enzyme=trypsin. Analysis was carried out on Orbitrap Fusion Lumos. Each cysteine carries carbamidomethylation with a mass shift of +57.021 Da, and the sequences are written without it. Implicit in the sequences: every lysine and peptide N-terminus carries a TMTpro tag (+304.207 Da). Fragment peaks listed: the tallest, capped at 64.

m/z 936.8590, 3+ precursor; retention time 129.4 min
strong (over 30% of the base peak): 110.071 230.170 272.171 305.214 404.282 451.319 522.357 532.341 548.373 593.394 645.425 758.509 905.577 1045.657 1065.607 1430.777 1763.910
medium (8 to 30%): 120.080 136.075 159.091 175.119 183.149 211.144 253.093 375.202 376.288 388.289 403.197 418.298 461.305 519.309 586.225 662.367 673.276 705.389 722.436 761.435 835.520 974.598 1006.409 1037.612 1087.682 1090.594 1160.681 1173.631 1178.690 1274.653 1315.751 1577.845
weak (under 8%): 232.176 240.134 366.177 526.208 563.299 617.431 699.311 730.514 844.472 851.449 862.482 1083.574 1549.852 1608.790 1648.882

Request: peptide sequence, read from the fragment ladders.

A neutral mass of 2807.555 Da follows from the precursor at m/z 936.8590 with charge 3+.

From a start of water plus a proton (19.018), the y ions read from the C-terminal end:
y1 451.319: +432.301 = K(+304.21)
y2 522.357: +71.038 = A
y3 593.394: +71.037 = A
y4 722.436: +129.042 = E
y5 835.520: +113.084 = L/I
y7 1045.657: +210.137 = a gap consistent with L/I + P
y8 1160.681: +115.024 = D
From the final y ion to the whole peptide (MH+): 1647.88 = an open gap

From the N-terminus, the b series, with one proton (1.007) as its origin:
b1 404.282: +403.275 = V with the terminal +304.21
b2 461.305: +57.023 = G
b3 532.341: +71.036 = A
b4 645.425: +113.084 = L/I
b5 758.509: +113.084 = L/I
b6 905.577: +147.068 = F
b7 1065.607: +160.030 = C(+57.02)
b8 1178.690: +113.083 = L/I
b9 1315.751: +137.061 = H
b10 1430.777: +115.026 = D
b11 1577.845: +147.068 = F
b12 1648.882: +71.037 = A
b13 1763.910: +115.028 = D

These steps get as far as VGALLFCLHDFAD<gap 210.137>LEAAK, leaving the gaps open. Leu and Ile weigh the same, so both are written L.

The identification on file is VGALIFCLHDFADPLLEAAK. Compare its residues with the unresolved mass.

210.137: PL, 210.137 by calculation
Its calculated mass is 2807.554 Da, and the precursor gives 2807.555.

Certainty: 0.99
What each peak is: 451.319 -> y1 | 522.357 -> y2 | 593.394 -> y3 | 722.436 -> y4 | 835.520 -> y5 | 1045.657 -> y7 | 1160.681 -> y8 | 404.282 -> b1 | 461.305 -> b2 | 532.341 -> b3 | 645.425 -> b4 | 758.509 -> b5 | 905.577 -> b6 | 1065.607 -> b7 | 1178.690 -> b8 | 1315.751 -> b9 | 1430.777 -> b10 | 1577.845 -> b11 | 1648.882 -> b12 | 1763.910 -> b13 | 376.288 -> a1 | 617.431 -> a4 | 730.514 -> a5 | 1037.612 -> a7 | 1549.852 -> a11 | 183.149 -> int(PL-CO) | 211.144 -> int(PL) | 253.093 -> int(HD) | 366.177 -> int(LHD) | 526.208 -> int(CLHD) | 110.071 -> imm(H) | 120.080 -> imm(F) | 305.214 -> whole tag